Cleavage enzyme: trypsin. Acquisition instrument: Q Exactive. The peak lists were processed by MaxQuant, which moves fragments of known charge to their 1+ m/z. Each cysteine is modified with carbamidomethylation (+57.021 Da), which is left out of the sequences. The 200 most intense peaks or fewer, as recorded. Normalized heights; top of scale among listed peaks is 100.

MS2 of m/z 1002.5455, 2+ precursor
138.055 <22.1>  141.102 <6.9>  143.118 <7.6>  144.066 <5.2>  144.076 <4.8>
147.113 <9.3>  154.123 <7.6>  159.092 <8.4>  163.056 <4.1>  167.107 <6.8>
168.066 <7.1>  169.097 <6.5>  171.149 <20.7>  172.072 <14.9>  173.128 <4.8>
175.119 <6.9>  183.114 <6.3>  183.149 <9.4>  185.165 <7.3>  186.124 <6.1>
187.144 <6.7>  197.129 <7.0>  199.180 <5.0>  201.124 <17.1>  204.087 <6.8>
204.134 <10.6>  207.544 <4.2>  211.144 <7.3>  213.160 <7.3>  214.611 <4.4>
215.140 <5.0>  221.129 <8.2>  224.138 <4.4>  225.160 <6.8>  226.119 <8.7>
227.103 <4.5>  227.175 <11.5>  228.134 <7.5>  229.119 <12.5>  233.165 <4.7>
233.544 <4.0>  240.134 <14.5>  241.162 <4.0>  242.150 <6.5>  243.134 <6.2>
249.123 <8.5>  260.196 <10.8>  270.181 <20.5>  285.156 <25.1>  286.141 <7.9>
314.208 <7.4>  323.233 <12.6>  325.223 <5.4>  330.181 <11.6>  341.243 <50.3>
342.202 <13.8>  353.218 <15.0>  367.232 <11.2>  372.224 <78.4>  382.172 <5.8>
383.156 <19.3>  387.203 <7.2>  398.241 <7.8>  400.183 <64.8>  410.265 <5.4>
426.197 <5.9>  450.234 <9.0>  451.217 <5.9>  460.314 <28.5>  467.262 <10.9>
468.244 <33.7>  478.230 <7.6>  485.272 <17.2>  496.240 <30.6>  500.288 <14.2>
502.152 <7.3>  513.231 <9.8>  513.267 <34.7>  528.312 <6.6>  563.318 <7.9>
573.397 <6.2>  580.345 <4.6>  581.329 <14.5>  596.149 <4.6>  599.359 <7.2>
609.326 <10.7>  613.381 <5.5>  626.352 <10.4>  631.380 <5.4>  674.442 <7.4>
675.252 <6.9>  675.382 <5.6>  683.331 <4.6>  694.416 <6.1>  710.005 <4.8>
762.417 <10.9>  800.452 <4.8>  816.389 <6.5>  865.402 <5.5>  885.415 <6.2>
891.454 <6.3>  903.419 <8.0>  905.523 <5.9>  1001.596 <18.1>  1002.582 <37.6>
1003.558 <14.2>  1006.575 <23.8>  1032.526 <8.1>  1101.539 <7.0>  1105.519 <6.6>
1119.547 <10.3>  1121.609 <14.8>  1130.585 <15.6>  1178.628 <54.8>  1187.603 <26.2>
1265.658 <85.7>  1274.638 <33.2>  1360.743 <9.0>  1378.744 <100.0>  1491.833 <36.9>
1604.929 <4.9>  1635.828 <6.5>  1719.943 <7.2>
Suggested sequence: NGLDLILSGDTGSSTISLLK
Est. probability: 99%
Mass error: -1.1 ppm
Matched intensity: 45%
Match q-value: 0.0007
Observed mass: 2003.076 Da
Residues the ladder does not order: N1-G2, G12-S14, S17-L18
Identified fragments:
m/z 1378.744: y14
m/z 1265.658: y13
m/z 400.183: b4
m/z 1178.628: y12
m/z 1491.833: y15
m/z 513.267: b5
m/z 496.240: b5-17
m/z 460.314: y4
m/z 285.156: b3
m/z 1006.575: y10
m/z 383.156: b4-17
m/z 485.272: a5
m/z 201.124: int LS
m/z 172.072: b2
m/z 1121.609: y11
m/z 342.202: int LDL
m/z 229.119: int LD
m/z 227.175: int LI
m/z 260.196: y2
m/z 609.326: b6-17
m/z 626.352: b6
m/z 147.113: y1
m/z 1360.743: y14-18
m/z 286.141: int GLD
m/z 314.208: int ILS
m/z 674.442: y6
m/z 1719.943: y17
m/z 197.129: int TI-18
m/z 187.144: int TI-28
m/z 183.114: int LS-18
m/z 573.397: y5
m/z 905.523: y9
m/z 382.172: b4-18
m/z 199.180: int LI-28
m/z 215.140: int TI
m/z 1604.929: y16
m/z 173.128: int LS-28
m/z 144.076: a2